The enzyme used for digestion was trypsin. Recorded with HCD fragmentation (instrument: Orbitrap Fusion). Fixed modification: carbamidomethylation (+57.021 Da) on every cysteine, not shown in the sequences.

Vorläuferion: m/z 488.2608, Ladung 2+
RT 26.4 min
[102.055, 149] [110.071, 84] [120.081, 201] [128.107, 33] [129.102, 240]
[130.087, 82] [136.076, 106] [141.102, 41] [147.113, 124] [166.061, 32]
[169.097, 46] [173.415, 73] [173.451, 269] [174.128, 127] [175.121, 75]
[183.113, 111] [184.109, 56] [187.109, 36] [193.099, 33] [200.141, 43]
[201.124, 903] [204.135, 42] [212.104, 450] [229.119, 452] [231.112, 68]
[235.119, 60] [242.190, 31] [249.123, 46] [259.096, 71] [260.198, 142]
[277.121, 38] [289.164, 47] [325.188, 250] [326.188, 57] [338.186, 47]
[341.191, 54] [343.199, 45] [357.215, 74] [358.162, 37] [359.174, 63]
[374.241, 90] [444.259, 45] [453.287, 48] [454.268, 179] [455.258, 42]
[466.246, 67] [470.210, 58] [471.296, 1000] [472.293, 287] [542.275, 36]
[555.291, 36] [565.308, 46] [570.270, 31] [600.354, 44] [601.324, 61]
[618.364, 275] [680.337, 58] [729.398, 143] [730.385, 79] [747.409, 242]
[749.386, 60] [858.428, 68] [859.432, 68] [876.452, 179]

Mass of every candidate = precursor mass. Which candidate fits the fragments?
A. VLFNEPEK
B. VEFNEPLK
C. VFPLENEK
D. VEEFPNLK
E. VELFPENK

D

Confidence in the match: 99%
Ions assigned:
immonium E 102.06
immonium F 120.08
y(1)-18 129.10
y(1)-17 130.09
y(1) 147.11
PN-28 internal 184.11
a(2) 201.12
PN internal 212.10
b(2) 229.12
EF-28 internal 249.12
y(2) 260.20
EF internal 277.12
PNL internal 325.19
y(3)-17 357.22
b(3) 358.16
FPN internal 359.17
y(3) 374.24
y(4)-18 453.29
y(4)-17 454.27
y(4) 471.30
y(5) 618.36
y(6)-18 729.40
y(6)-17 730.39
y(6) 747.41
y(7)-18 858.43
y(7)-17 859.43
y(7) 876.45